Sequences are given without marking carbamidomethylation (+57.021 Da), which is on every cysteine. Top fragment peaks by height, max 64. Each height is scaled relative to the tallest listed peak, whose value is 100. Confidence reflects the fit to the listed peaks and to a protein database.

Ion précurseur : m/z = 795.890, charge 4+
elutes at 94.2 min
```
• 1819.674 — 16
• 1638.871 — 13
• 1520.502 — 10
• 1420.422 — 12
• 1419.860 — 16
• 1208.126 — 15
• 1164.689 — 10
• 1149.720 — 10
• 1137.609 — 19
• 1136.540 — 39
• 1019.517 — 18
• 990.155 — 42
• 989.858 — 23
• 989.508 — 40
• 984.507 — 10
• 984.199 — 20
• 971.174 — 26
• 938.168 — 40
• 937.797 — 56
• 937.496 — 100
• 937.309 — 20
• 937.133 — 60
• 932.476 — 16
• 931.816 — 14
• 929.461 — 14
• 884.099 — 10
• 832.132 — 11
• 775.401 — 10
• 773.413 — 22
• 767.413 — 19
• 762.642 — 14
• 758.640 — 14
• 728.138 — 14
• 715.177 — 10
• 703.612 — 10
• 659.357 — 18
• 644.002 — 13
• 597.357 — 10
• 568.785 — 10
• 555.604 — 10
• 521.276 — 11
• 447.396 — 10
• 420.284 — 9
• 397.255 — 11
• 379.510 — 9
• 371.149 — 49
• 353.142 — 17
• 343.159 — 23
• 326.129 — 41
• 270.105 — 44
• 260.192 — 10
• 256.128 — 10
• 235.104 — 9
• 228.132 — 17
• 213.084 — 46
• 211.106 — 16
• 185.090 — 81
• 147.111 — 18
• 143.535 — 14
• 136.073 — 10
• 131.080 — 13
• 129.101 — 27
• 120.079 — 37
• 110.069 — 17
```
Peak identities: 110.069 imm. H; 120.079 imm. F; 129.101 y1-H2O+; 147.111 y1+; 185.090 a2+; 213.084 b2+; 256.128 int PGT; 260.192 y2+; 270.105 b3+; 343.159 a4+; 353.142 b4-H2O+; 371.149 b4+; 397.255 y3+; 568.785 y9++; 659.357 y5+; 932.476 y7+; 937.133 y23+++; 1136.540 y9+
Candidate peptides:
#1 DPGTPDQFLRDFLKGEVQFGSWFDHIK at M+1 (35%)
#2 DPGTPDQFLRDFLKGEVQ(+0.98)FGSWFDHIK (30%)
#3 DPGTPDQ(+0.98)FLRDFLKGEVQFGSWFDHIK (25%)
Protein: Sulfotransferase 2B1 (SULT2B1, O00204) | Protein positions: 168-194 | Species: Homo sapiens

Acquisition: The sample originates from Homo sapiens. Protein digestion was performed with trypsin. The peptide ions were fragmented by HCD.